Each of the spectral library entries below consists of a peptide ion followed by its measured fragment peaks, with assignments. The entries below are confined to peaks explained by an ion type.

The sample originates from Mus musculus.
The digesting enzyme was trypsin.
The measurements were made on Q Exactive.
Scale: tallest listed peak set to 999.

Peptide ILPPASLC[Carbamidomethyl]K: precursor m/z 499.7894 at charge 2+
70.066; I=719 [imm(P)]
84.082; I=134 [imm(K-NH3)]
86.097; I=999 [imm(L/I)]
129.103; I=136 [y1-H2O]
130.086; I=48 [y1-NH3]
133.043; I=41 [imm(C(cam))]
141.102; I=14 [int(PA-CO)]
147.113; I=69 [y1]
169.097; I=32 [int(PA)]
173.129; I=12 [int(SL-CO)]
199.181; I=280 [a2]
201.123; I=13 [int(SL)]
211.145; I=11 [int(LP)]
227.176; I=109 [b2]
256.129; I=26 [int(PAS)]
307.142; I=71 [y2]
338.179; I=193 [y6++]
353.181; I=27 [int(PPAS)]
386.705; I=540 [y7++]
420.229; I=11 [y3]
466.266; I=27 [int(PPASL)]
507.260; I=36 [y4]
529.243; I=14 [int(PASLC[Carbamidomethyl])]
578.301; I=50 [y5]
626.295; I=11 [int(PPASLC[Carbamidomethyl])]
675.350; I=256 [y6]
772.402; I=196 [y7]
Certainty: 0.99

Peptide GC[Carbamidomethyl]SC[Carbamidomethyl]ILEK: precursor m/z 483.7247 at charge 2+
84.045; I=229 [imm(E-H2O)]
84.081; I=683 [imm(K-NH3)]
86.097; I=999 [imm(L/I)]
101.107; I=47 [imm(K)]
102.055; I=170 [imm(E)]
129.103; I=653 [y1-H2O]
130.086; I=192 [y1-NH3]
133.043; I=171 [imm(C(cam))]
147.113; I=473 [y1]
190.065; I=166 [a2]
218.061; I=235 [b2]
258.145; I=145 [y2-H2O]
276.155; I=118 [y2]
361.154; I=198 [int(SC[Carbamidomethyl]I)]
389.242; I=215 [y3]
502.325; I=58 [y4]
662.354; I=54 [y5]
749.387; I=345 [y6]
Certainty: 0.99